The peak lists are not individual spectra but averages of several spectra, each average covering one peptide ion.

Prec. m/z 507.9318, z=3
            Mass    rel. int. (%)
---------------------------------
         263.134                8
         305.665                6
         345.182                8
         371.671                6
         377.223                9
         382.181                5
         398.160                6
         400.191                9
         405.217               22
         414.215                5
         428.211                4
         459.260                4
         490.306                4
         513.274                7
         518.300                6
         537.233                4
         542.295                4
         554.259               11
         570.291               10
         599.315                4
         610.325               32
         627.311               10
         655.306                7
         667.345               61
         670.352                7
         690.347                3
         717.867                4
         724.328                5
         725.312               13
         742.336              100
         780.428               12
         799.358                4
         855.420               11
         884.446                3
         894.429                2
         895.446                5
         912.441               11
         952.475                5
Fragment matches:
263.13,y2 +PF
400.19,y3 +H
513.27,y4 +L
610.33,y5 +P
305.67,y5^2+
667.35,y6 +G
780.43,y7 +L
895.45,y8 +D
952.48,y9 +G
717.87,y13^2+
345.18,b3 +STR
570.29,b5 +PQ
627.31,b6 +G
742.34,b7 +D
371.67,b7^2+
855.42,b8 +L
428.21,b8^2+
912.44,b9 +G
382.18,y3-18
724.33,b7-18
725.31,b7-17
894.43,b9-18
542.30,a5
599.32,a6
884.45,a9
398.16,int PQGD
405.22,int GPLH
Hits:
- STRPQGDLGPLHPF | 99%
Mods: none
Chemical formula: C68H104N20O20
Theoretical neutral mass: 1520.7736 Da
Cleavages seen: 10 of 13
Stretches of unproven order: T2-R3, P4-Q5, P13-F14

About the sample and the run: The sample under study is from Zea mays. Fragmentation | CID.